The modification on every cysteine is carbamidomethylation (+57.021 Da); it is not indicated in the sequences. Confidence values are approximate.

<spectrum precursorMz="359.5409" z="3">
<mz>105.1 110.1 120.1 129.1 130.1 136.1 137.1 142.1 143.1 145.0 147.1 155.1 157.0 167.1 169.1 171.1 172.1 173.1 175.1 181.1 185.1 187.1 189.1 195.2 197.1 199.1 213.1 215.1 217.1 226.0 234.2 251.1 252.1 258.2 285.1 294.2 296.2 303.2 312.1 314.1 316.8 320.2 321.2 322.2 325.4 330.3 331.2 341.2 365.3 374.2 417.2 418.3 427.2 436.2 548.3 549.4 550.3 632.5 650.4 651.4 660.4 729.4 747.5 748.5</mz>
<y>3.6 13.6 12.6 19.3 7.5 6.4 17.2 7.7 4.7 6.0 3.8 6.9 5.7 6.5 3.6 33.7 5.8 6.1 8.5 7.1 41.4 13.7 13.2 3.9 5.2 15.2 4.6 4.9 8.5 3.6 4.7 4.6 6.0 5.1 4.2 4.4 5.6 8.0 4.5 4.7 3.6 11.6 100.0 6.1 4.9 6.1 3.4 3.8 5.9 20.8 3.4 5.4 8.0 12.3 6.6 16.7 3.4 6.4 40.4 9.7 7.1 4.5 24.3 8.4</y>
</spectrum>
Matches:
* ITDPTIDK[Label:13C(6)15N(2)]R[Label:13C(6)15N(4)]: 0.99
Elemental formula: C33[13C]12H79N7[15N]6O16 | Monoisotopic mass: 1075.5992 Da | Error: +1.5 ppm | Explained intensity: 50% | Cleavages seen: 7 of 8 | Precursor neutral mass: 1075.601 Da | Order not shown by the fragments: I1-T2
Annotated peaks:
m/z 185.1: y1
m/z 321.2: y2
m/z 436.2: y3
m/z 549.4: y4
m/z 650.4: y5
m/z 747.5: y6
m/z 374.2: y6++
m/z 215.1: b2
m/z 330.3: b3
m/z 427.2: b4
m/z 167.1: y1-H2O
m/z 303.2: y2-H2O
m/z 418.3: y3-H2O
m/z 197.1: b2-H2O
m/z 187.1: a2
m/z 550.3: y4 13C
m/z 651.4: y5 13C
m/z 748.5: y6 13C

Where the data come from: The specimen is from Homo sapiens. Data acquired on Orbitrap Fusion. Expect fragment mass errors of up to 0.5 m/z.